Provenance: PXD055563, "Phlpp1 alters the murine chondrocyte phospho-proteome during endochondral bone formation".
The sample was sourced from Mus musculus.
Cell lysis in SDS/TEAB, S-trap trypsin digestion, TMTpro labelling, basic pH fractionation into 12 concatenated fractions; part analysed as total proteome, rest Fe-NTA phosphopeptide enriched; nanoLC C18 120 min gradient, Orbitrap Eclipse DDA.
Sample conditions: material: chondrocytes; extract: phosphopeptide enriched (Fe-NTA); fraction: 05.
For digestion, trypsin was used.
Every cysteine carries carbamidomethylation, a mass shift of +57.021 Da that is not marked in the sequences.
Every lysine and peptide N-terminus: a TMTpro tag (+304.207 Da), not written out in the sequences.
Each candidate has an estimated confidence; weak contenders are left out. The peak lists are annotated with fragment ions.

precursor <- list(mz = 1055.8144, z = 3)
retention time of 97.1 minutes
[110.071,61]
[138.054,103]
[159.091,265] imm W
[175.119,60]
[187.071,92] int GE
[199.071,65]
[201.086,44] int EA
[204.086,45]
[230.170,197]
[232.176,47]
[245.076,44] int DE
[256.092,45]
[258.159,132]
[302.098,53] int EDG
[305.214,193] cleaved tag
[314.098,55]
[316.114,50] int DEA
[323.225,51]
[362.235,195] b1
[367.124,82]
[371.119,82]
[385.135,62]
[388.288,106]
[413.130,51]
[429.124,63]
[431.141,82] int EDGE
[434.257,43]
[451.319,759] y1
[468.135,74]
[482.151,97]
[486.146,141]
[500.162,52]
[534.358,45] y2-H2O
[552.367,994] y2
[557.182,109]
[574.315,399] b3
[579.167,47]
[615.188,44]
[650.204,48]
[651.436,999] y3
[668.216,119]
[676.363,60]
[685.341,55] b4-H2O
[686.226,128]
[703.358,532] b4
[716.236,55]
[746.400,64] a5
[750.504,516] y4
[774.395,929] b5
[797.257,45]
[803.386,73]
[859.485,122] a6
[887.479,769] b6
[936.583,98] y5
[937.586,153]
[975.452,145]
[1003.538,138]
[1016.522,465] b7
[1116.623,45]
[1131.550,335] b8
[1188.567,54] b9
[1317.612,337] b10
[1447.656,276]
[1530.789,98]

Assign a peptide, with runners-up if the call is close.
GPDEAIEDGEEGS(ph)EDDAEWVVTK
Conf.: almost certain
Competing matches: none found

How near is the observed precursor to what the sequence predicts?
Theoretical m/z 1055.8142; mass error +0.2 ppm.

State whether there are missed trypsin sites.
Missed cleavages: none.

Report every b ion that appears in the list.
b1, b3, b4, b5, b6, b7, b8, b9 and b10.

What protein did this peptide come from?
EH domain-containing protein 2 (Ehd2, Q8BH64), residues 426 to 448.